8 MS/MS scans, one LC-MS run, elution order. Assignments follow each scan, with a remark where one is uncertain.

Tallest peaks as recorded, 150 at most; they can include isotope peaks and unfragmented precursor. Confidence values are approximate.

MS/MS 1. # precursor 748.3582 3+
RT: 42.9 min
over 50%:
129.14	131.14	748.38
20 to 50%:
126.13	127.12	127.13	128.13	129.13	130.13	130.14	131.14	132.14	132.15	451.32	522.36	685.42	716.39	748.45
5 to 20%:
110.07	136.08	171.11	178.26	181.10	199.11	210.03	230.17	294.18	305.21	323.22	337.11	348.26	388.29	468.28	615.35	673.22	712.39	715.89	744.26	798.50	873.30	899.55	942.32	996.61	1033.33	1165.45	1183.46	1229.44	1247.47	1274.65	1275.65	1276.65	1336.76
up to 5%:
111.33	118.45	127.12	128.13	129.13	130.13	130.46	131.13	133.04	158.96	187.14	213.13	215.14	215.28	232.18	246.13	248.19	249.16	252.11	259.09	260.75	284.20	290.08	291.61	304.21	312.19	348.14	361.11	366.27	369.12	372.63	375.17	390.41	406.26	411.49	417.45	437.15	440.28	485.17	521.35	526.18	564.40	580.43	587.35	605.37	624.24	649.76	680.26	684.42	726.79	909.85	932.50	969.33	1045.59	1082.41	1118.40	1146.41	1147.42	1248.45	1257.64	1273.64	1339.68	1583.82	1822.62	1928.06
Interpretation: HNNC(cam)M(ox)AEC(cam)LTPTIYAK(tmtpro), confident
Chemical formula: C88[13C]7H152N24[15N]2O30S3
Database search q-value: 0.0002
Observed mass: 2242.053 Da
Peak identities: Imm-H (110.07) | reporter ion (126.13) | reporter ion (127.12) | reporter ion (127.12) | reporter ion (127.13) | reporter ion (128.13) | reporter ion (128.13) | reporter ion (129.13) | reporter ion (129.13) | reporter ion (129.14) | reporter ion (130.13) | reporter ion (130.13) | reporter ion (130.14) | reporter ion (131.13) | reporter ion (131.14) | reporter ion (131.14) | reporter ion (132.14) | reporter ion (132.15) | Imm-C(cam) (133.04) | Imm-Y (136.08) | b2 (252.11) | int(LTP-18) (294.18) | whole tag (305.21) | int(LTP) (312.19) | b5^2 (337.11) | b3-18 (348.14) | b6^2 (372.63) | int(C(cam)LT) (375.17) | b7^2 (437.15) | y1 (451.32) | y2 (522.36) | b4 (526.18) | b10^2 (624.24) | b5 (673.22) | b6-64 (680.26) | y3 (685.42) | b6 (744.26) | y4 (798.50) | b7 (873.30) | y5 (899.55) | b8-64 (969.33) | y6 (996.61) | b8 (1033.33) | b9-64 (1082.41) | b9 (1146.41) | b9 M+1 (1147.42) | b10-64 (1183.46) | b10-18 (1229.44) | b10 (1247.47)

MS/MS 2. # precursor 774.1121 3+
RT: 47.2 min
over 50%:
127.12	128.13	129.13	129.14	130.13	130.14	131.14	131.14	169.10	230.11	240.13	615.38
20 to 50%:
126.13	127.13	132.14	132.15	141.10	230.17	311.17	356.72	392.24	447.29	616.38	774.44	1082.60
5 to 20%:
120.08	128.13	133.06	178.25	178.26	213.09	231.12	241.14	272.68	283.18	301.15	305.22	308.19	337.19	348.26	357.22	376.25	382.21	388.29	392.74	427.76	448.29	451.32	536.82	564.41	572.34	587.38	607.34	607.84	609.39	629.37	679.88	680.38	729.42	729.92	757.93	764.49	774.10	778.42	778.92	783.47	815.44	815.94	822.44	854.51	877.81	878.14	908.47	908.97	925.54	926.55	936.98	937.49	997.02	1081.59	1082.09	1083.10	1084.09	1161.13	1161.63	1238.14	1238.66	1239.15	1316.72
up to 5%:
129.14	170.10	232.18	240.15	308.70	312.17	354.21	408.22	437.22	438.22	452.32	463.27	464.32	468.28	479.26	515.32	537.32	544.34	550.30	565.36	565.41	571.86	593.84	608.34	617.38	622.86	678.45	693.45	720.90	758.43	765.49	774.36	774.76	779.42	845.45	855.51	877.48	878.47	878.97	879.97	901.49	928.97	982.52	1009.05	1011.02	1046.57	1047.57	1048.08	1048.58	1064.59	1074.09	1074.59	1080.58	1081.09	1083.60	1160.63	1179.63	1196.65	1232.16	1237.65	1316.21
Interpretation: no peptide assigned
Observed mass: 2319.314 Da

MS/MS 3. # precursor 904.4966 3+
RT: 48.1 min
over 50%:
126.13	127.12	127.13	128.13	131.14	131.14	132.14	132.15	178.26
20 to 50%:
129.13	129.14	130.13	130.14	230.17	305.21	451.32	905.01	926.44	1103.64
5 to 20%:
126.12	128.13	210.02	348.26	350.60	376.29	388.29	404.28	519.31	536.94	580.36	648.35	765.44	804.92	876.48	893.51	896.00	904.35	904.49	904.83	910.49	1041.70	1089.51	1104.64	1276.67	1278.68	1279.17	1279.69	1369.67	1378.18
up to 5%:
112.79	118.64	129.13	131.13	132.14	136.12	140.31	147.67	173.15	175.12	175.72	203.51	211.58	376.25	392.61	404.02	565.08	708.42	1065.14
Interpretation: (tmtpro)-VDEYDYSK(tmtpro)PIQGQQ(deam)K(tmtpro), probable
Chemical formula: C103[13C]21H194N22[15N]6O38
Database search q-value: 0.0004
Observed mass: 2710.468 Da
Peak identities: reporter ion (126.12) | reporter ion (126.13) | reporter ion (127.12) | reporter ion (127.13) | reporter ion (128.13) | reporter ion (128.13) | reporter ion (129.13) | reporter ion (129.13) | reporter ion (129.14) | reporter ion (130.13) | reporter ion (130.14) | reporter ion (131.13) | reporter ion (131.14) | reporter ion (131.14) | reporter ion (132.14) | reporter ion (132.14) | reporter ion (132.15) | whole tag (305.21) | a1 (376.29) | b1 (404.28) | y1 (451.32) | b2 (519.31) | y2 (580.36) | b3 (648.35) | y3 (708.42) | y4 (765.44) | b8^2 (804.92) | y5-17 (876.48) | y5 (893.51) | parent^3 (904.49) | parent^3 M+1 (904.83) | b5 (926.44) | b6 (1089.51) | y7 (1103.64) | y7 M+1 (1104.64)

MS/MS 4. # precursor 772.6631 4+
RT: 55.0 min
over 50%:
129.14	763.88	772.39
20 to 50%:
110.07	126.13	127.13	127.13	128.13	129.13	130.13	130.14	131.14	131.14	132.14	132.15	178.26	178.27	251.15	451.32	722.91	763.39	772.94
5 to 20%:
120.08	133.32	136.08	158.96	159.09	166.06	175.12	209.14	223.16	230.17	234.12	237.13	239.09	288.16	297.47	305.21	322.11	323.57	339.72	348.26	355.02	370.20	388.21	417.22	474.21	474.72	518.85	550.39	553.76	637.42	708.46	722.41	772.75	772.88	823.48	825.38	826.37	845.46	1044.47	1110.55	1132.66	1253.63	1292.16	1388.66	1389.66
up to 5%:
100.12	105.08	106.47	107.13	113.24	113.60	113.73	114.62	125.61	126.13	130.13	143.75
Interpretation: LHHVSSLAWLDEHTLVTTSHDASVK(tmtpro), probable
Chemical formula: C131[13C]7H216N36[15N]2O42
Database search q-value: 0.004
Observed mass: 3086.623 Da
Peak identities: Imm-H (110.07) | reporter ion (126.13) | reporter ion (126.13) | reporter ion (127.13) | reporter ion (127.13) | reporter ion (128.13) | reporter ion (129.13) | reporter ion (129.14) | reporter ion (130.13) | reporter ion (130.13) | reporter ion (130.14) | reporter ion (131.14) | reporter ion (131.14) | reporter ion (132.14) | reporter ion (132.15) | Imm-W (159.09) | int(HV-28) (209.14) | a2 (223.16) | int(HV) (237.13) | b2 (251.15) | int(SSL) (288.16) | whole tag (305.21) | b3-18 (370.20) | b3 (388.21) | y1 (451.32) | y2 (550.39) | y3 (637.42) | y4 (708.46) | y11-18^2 (722.41) | y11-17^2 (722.91) | b13^2 (763.39) | y5 (823.48) | b8 (845.46)

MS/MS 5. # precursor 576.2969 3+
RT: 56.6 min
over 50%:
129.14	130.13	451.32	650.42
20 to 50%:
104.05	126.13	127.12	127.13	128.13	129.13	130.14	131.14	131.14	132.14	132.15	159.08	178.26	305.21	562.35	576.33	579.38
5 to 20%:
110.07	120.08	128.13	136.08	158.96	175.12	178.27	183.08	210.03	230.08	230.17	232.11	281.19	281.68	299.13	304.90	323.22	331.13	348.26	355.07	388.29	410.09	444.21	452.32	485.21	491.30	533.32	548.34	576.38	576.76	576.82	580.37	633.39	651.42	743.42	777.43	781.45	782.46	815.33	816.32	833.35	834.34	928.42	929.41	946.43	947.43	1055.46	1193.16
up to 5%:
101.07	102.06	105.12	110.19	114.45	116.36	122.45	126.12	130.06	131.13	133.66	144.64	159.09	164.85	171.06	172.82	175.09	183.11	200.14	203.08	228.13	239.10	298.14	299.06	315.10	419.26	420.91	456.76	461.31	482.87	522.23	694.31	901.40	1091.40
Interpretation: TGASWTDNIMAQK(tmtpro), confident
Chemical formula: C68[13C]7H120N18[15N]2O24S
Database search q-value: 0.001
Observed mass: 1725.869 Da
Peak identities: Imm-Q (101.07) | Imm-M (104.05) | reporter ion (126.12) | reporter ion (126.13) | reporter ion (127.12) | reporter ion (127.13) | reporter ion (128.13) | reporter ion (128.13) | reporter ion (129.13) | reporter ion (129.14) | reporter ion (130.13) | reporter ion (130.14) | reporter ion (131.13) | reporter ion (131.14) | reporter ion (131.14) | reporter ion (132.14) | reporter ion (132.15) | b2 (159.08) | Imm-W (159.09) | int(MA-28) (175.09) | int(NI-28) (200.14) | int(MA) (203.08) | int(NI) (228.13) | int(DN) (230.08) | y2-17^2 (281.68) | b4-18 (299.13) | whole tag (305.21) | int(TDN) (331.13) | int(TDNI) (444.21) | y1 (451.32) | y1 M+1 (452.32) | b5-18 (485.21) | y2-17 (562.35) | y2 (579.38) | y3-17 (633.39) | y3 (650.42) | y3 M+1 (651.42) | y4 (781.45) | y4 M+1 (782.46) | b8-18 (815.33) | b8-17 (816.32) | b8 (833.35) | b8 M+1 (834.34) | b9-18 (928.42) | b9-17 (929.41) | b9 (946.43) | b9 M+1 (947.43)

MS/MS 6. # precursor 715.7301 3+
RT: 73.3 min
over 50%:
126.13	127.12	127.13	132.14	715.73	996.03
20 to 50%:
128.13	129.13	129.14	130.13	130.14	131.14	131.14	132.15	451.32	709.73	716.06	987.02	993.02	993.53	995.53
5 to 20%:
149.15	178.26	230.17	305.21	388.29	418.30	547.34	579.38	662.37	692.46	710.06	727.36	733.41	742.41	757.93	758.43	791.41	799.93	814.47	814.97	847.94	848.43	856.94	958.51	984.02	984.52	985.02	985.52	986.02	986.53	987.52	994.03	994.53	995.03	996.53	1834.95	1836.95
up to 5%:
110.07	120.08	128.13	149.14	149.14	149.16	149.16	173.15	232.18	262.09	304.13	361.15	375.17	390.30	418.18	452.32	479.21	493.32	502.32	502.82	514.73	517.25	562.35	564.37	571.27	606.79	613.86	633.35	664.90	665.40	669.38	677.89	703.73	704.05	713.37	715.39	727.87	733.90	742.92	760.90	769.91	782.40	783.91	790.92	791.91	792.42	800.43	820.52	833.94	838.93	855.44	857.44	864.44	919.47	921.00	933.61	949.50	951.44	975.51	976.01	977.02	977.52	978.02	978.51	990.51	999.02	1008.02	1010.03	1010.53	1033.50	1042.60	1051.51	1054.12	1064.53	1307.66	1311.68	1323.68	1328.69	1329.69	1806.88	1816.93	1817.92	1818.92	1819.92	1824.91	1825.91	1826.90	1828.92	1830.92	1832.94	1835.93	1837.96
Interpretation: unassigned
Observed mass: 2144.168 Da

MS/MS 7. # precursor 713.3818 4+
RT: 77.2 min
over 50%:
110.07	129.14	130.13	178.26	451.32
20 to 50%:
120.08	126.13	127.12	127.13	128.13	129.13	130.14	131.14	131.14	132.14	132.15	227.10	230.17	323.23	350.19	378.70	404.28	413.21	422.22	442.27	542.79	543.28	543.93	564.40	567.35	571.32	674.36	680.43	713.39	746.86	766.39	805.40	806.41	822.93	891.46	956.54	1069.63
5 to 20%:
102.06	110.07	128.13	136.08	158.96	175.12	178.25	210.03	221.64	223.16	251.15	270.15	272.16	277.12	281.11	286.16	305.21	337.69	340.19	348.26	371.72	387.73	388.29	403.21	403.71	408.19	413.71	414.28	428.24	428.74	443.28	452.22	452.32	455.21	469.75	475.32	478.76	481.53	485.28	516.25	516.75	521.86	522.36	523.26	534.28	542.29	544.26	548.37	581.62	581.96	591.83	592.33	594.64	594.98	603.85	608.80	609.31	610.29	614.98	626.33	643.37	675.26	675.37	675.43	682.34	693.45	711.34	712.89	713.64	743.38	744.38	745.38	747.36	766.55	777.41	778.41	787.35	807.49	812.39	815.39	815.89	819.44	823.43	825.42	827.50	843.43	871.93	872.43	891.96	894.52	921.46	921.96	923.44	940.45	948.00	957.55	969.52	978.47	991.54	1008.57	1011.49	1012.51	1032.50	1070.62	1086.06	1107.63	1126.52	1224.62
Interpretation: (tmtpro)-HEQGSIEMFEHLVNSNELK(tmtpro) isolated at M+1, probable
Chemical formula: C112[13C]14H199N29[15N]4O39S
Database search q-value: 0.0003
Observed mass: 2849.498 Da (M+1 peak)
Peak identities: Imm-E (102.06) | Imm-H (110.07) | Imm-F (120.08) | reporter ion (126.13) | reporter ion (127.12) | reporter ion (127.13) | reporter ion (128.13) | reporter ion (128.13) | reporter ion (129.13) | reporter ion (129.14) | reporter ion (130.13) | reporter ion (130.14) | reporter ion (131.14) | reporter ion (131.14) | reporter ion (132.14) | reporter ion (132.15) | b1^2 (221.64) | b2^2 (286.16) | whole tag (305.21) | b3^2 (350.19) | b4^2 (378.70) | b5-18^2 (413.21) | b5-18^2 M+1 (413.71) | a1 (414.28) | b5^2 (422.22) | b1 (442.27) | b1 M+1 (443.28) | y1 (451.32) | y1 M+1 (452.32) | b6-18^2 (469.75) | b6^2 (478.76) | b7-18^2 (534.28) | b7^2 (543.28) | b11^3 (543.93) | b11^3 M+1 (544.26) | y2 (564.40) | b2 (571.32) | b12^3 (581.62) | b12^3 M+1 (581.96) | b8^2 (608.80) | b8^2 M+1 (609.31) | y3-18 (675.43) | b9^2 (682.34) | y3 (693.45) | b10^2 (746.86) | b10^2 M+1 (747.36) | y4 (807.49) | b11^2 (815.39) | b11^2 M+1 (815.89) | b5-18 (825.42) | b5 (843.43) | b12^2 (871.93) | b12^2 M+1 (872.43) | y5 (894.52) | b13^2 (921.46) | b13^2 M+1 (921.96) | y6-17 (991.54) | y6 (1008.57) | y7 (1107.63)

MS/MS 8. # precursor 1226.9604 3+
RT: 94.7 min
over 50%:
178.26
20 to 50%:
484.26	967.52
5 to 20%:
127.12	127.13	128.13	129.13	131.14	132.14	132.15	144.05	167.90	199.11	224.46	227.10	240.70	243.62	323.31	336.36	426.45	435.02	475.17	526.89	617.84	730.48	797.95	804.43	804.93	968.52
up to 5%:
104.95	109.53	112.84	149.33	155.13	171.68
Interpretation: (tmtpro)-YREVN(deam)GLPIMESNYFDPSK(tmtpro)IQLPEDD, possible
Observed mass: 3677.859 Da
Peak identities: reporter ion (127.12) | reporter ion (127.13) | reporter ion (128.13) | reporter ion (129.13) | reporter ion (131.14) | reporter ion (132.14) | reporter ion (132.15) | y4 (475.17) | b5^2 (484.26) | b8^2 (617.84) | int(PSK(tmtpro)I) (730.48) | b11^2 (804.43) | b11^2 M+1 (804.93) | b5 (967.52) | b5 M+1 (968.52)

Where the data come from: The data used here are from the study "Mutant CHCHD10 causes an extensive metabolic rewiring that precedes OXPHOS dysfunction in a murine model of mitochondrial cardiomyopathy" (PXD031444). Source organism: Mus musculus. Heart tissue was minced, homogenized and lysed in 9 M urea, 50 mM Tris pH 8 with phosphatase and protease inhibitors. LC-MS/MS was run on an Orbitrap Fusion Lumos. Sample conditions: material: heart. Protein digestion was performed with trypsin. Fragment spectra were generated by HCD and measured on Orbitrap Fusion Lumos.